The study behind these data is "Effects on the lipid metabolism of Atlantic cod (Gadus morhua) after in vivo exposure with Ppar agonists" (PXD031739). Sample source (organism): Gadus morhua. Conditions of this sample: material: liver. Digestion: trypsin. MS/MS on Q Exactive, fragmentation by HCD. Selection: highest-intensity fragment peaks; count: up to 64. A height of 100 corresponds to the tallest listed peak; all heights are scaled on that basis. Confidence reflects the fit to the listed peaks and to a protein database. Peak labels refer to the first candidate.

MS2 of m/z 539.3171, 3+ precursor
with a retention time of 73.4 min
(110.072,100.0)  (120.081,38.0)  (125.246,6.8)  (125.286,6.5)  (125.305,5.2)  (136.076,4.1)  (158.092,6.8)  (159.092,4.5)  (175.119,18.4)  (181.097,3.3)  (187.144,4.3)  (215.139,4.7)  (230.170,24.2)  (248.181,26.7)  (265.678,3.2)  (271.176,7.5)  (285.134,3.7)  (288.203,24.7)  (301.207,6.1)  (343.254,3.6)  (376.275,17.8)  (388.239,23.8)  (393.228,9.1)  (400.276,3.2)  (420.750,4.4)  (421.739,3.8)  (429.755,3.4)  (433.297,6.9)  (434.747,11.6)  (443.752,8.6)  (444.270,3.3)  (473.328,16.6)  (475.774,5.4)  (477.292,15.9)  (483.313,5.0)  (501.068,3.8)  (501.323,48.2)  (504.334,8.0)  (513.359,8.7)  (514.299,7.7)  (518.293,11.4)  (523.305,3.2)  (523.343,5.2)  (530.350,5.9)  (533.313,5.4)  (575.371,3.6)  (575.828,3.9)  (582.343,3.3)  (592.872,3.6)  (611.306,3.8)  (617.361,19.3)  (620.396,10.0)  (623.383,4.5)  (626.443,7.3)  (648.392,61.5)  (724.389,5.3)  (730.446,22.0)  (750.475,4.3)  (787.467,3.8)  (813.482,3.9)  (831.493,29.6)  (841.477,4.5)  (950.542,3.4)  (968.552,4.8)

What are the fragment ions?
Imm-H = 110.072; b4 = 648.392; b3 = 501.323; Imm-F = 120.081; y7 = 831.493; y2 = 288.203; cleaved tag = 230.170; b2 = 388.239; y6 = 730.446; y5 = 617.361; y1 = 175.119; a3 = 473.328; b6-H2O++ = 434.747; y4 = 518.293; a4 = 620.396; b5++ = 393.228; b6++ = 443.752; y2-NH3 = 271.176; y1-NH3 = 158.092; b1 = 301.207; precursor-H2O+++ = 533.313; y8-H2O++ = 475.774; b3-H2O = 483.313; y8 = 968.552; TL internal = 215.139; TL-CO internal = 187.144; y7-H2O = 813.482; FH internal = 285.134; y8-H2O = 950.542

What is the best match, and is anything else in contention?
  [TMT6plex]-ASIFHTLVTELR (prob. 0.99)

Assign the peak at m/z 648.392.
m/z 648.392 corresponds to b4, i.e. the first 4 residues (ASIF), charge 1+.

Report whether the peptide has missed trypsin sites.
None were missed.